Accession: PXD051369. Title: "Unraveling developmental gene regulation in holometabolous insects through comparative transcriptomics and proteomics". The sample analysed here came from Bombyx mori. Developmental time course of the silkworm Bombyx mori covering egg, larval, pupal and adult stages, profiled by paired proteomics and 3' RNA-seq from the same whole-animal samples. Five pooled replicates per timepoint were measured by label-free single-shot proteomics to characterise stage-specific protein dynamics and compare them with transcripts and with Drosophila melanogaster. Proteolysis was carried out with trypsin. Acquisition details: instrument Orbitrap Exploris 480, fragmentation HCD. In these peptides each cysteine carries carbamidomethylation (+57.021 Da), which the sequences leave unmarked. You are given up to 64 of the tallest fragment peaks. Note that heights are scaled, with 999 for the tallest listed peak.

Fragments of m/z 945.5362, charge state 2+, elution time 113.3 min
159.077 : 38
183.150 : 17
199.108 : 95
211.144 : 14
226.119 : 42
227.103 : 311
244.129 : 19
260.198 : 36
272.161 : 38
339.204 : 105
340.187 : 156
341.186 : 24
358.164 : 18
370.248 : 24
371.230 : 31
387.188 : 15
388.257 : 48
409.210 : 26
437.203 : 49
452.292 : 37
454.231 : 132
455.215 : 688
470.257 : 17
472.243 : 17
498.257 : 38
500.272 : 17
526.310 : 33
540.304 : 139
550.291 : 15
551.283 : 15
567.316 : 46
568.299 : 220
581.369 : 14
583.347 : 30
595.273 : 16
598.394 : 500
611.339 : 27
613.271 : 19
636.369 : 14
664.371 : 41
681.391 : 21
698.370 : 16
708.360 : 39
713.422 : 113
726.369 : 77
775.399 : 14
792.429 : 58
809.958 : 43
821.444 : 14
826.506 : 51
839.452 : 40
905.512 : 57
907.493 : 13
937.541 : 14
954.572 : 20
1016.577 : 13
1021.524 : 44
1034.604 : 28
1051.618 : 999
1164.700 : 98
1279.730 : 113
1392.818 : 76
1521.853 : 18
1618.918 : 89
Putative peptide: TGIPELDIPQIDPIQLK (0.99)
Monoisotopic mass: 1889.0510 Da | Matched intensity: 86% | Bonds covered: 13 of 16 | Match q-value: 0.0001 | Protein's organism: Bombyx mori | Precursor neutral mass: 1889.058 Da | Stretches of unproven order: T1-G2, P13-I14, L16-K17
Fragment matches:
b2	159.08
IP-CO internal	183.15
PE-CO internal	199.11
IP internal	211.14
PQ internal	226.12
PE internal	227.10
y2	260.20
b3	272.16
IPQ internal	339.20
IPE internal	340.19
ELD internal	358.16
y3-H2O	370.25
y3-NH3	371.23
y3	388.26
DIPQ internal	454.23
PELD internal	455.22
b5	498.26
y9++	526.31
PQIDP internal	551.28
PELDI internal	568.30
y5-NH3	581.37
a6	583.35
y5	598.39
b6	611.34
PQIDPI internal	664.37
a7	698.37
b7-H2O	708.36
y6	713.42
b7	726.37
y14++	809.96
b8-H2O	821.44
y7	826.51
b8	839.45
y8-NH3	937.54
y8	954.57
y9	1051.62
y10	1164.70
y11	1279.73
y12	1392.82
y13	1521.85
y14	1618.92